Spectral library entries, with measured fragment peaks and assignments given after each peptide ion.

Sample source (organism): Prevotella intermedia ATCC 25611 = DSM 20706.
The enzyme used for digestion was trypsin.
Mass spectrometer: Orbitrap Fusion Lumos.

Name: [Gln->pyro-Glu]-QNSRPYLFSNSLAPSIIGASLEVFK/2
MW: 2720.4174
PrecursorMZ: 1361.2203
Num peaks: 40
129.102 148 y1-H2O
147.112 191 y1
280.165 108 internal PSI-H2O
294.181 411 y2
298.176 92 internal PSI
330.166 78 internal SLE
369.224 95
393.249 230 y3
411.260 90 internal PSII
468.217 71
522.292 113 y4
539.319 85 internal PSIIGA
635.375 84 y5
639.304 77
686.837 83 b12-H2O²⁺
722.413 102 y6
730.859 72
731.364 101 b13²⁺
841.417 85
850.465 137 y8
964.553 82
988.485 96
989.490 115 b8
1259.580 71 b11-H2O
1260.718 90 y12
1261.720 154
1277.598 118 b11
1389.682 175
1390.681 246 b12
1432.719 168
1433.721 302 a13
1460.714 563
1461.717 999 b13
1644.788 71
1730.897 137
1758.884 176 b16
1843.974 171 a17
1870.965 71
1871.962 118 b17
1928.981 71 b18
ID confidence: 0.99